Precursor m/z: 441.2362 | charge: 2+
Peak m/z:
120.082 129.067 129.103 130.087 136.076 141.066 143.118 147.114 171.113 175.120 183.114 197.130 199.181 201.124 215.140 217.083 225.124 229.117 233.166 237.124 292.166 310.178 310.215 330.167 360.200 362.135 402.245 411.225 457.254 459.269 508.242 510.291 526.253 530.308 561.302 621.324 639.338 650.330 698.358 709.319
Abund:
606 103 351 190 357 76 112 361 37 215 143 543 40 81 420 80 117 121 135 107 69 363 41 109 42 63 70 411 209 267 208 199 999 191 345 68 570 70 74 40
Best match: ELIDTYK
Estimated confidence: confident
PTMs: none
Calculated monoisotopic mass: 880.4542 Da
Precursor error: +4.1 ppm
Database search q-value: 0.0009
Stretches of unproven order: E1-L2
Identified fragments: 129.103 = y1-H2O, 130.087 = y1-NH3, 136.076 = Imm-Y, 147.114 = y1, 215.140 = a2, 217.083 = int DT, 225.124 = b2-H2O, 292.166 = y2-H2O, 310.178 = y2, 330.167 = int IDT, 411.225 = y3, 508.242 = y4-H2O, 526.253 = y4, 621.324 = y5-H2O, 639.338 = y5

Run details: The sample is from Arabidopsis thaliana. Sample details: strain: Col-0; genotype: wild type; material: seedlings (cotyledons); treatment: none (no lincomycin); time: 6 days after sowing; extract: soluble protein fraction. The digesting enzyme was trypsin. Source instrument: Q Exactive.